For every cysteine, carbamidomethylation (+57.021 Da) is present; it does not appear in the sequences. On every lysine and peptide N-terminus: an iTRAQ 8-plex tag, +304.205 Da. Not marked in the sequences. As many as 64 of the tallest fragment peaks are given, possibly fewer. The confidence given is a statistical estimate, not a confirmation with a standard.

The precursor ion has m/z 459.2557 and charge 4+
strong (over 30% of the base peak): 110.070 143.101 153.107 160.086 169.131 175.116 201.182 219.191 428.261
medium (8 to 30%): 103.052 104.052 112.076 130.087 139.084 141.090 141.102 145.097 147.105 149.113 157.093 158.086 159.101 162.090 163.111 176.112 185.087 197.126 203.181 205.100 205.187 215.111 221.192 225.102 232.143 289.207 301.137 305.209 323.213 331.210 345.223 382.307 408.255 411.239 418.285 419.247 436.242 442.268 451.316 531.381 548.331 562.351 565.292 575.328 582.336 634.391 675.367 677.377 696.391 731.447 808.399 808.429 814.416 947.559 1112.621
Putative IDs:
1. MEKDFFPVGR | 99%
Mods: only the fixed ones
Elemental formula: C70[13C]14H132N20[15N]2O21S
Error: -7.2 ppm
Intensity explained: 24%
Bond coverage: 7 of 9
Species: Mus musculus
Measured neutral mass: 1832.994 Da
Peak annotations:
- 104.052: imm M
- 175.116: y1
- 215.111: y2-NH3
- 232.143: y2
- 331.210: y3
- 408.255: a1
- 411.239: y4-NH3
- 428.261: y4
- 565.292: b2
- 575.328: y5
- 677.377: internal EKD
- 1112.621: b4

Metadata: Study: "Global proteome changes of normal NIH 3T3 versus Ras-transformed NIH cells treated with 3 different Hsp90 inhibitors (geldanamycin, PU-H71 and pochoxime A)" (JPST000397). The sample was obtained from Mus musculus. Sample conditions: material: cultured fibroblast cells; time: 24 h treatment; medium: DMEM with 10% fetal bovine serum; mixed in run: normal NIH-3T3 and Ras-transformed NIH-3T3 cells treated with vehicle (DMSO), geldanamycin, PU-H71 or pochoxime A. Cleaved with trypsin. The instrument used was TripleTOF 5600.